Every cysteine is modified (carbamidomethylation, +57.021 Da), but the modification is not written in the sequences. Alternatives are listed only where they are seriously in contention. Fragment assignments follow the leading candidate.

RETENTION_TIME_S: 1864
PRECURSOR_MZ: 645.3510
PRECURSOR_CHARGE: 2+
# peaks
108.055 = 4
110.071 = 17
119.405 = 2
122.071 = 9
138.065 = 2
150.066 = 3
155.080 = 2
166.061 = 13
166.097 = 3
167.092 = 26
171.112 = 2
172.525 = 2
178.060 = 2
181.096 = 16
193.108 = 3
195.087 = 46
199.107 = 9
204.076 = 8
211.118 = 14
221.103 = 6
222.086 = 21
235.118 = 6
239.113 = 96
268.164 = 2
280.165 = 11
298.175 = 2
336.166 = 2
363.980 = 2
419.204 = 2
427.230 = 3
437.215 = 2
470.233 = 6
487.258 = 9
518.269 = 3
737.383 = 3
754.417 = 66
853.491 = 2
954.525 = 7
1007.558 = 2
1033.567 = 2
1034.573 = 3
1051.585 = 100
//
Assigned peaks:
ion	m/z
y5	487.26
y8	754.42
y9	853.49
y10	954.53
y11	1051.59
b2	239.11
b3	336.17
b4	437.22
y5-NH3	470.23
y8-NH3	737.38
y11-H2O	1033.57
y11-NH3	1034.57
b2-H2O	221.10
b4-H2O	419.20
b5-H2O	518.27
a2	211.12
PG internal	155.08
GI internal	171.11
PT-H2O internal	181.10
PT internal	199.11
HP internal	235.12
PGI internal	268.16
PTV-H2O internal	280.17
PTV internal	298.18
immonium H	110.07
Sequences that fit:
* THPTVPGIPGGTR - 90%
Chemical formula: C56H92N18O17
Theoretical neutral mass: 1288.6888 Da
Precursor error: -1.0 ppm
Explained intensity: 72%
From protein: Basic helix-loop-helix ARNT-like protein 1 (BMAL1, O00327)
Order taken from the database: T1-H2, P6-I8, P9-R13

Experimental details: Species sampled: Homo sapiens. Peptides were produced with trypsin as the protease. MS/MS on Q Exactive, fragmentation by HCD.